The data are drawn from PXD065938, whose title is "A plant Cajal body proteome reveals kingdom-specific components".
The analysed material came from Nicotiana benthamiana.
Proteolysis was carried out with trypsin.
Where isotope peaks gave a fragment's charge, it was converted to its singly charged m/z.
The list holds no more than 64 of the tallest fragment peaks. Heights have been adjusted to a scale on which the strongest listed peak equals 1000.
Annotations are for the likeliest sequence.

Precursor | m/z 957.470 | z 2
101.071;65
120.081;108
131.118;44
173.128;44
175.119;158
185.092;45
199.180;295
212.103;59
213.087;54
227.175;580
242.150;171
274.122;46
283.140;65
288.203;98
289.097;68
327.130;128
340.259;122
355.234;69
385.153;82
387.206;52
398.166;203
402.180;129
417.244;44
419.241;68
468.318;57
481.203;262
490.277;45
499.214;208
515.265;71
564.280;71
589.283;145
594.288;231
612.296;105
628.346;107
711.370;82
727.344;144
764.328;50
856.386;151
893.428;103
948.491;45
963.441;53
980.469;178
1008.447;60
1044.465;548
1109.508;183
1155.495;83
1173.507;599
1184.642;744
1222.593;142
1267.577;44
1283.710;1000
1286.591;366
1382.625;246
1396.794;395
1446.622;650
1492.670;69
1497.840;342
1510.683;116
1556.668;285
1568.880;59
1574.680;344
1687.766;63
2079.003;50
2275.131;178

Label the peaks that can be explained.
m/z 175.119: y1
m/z 288.203: y2
m/z 417.244: y3
m/z 564.280: y4
m/z 727.344: y5
m/z 856.386: y6
m/z 1044.465: y8
m/z 1173.507: y9
m/z 1286.591: y10
m/z 1446.622: y11
m/z 1574.680: y12
m/z 1687.766: y13
m/z 227.175: b2
m/z 340.259: b3
m/z 468.318: b4
m/z 628.346: b5
m/z 980.469: y8-CH4SO
m/z 1109.508: y9-CH4SO
m/z 1155.495: y9-H2O
m/z 1222.593: y10-CH4SO
m/z 1382.625: y11-CH4SO
m/z 1510.683: y12-CH4SO
m/z 1556.668: y12-H2O
m/z 199.180: a2
m/z 242.150: internal-IQ
m/z 274.122: internal-C[+57.0215]L
m/z 289.097: internal-QC[+57.0215]
m/z 355.234: internal-LIQ
m/z 402.180: internal-IQC[+57.0215]
m/z 515.265: internal-LIQC[+57.0215]
m/z 101.071: Q immonium

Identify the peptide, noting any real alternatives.
LLIQC[+57.0215]LESTEYM[+15.9949]EIR (99%)

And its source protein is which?
THO complex subunit 2 (LOC104212507, A0A1U7UVN6, Nicotiana sylvestris), residues 1153 to 1167; it is shared, with other genes numbering 2.

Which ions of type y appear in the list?
y1, y2, y3, y4, y5, y6, y8, y9, y10, y11, y12 and y13.

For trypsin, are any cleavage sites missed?
Zero missed sites.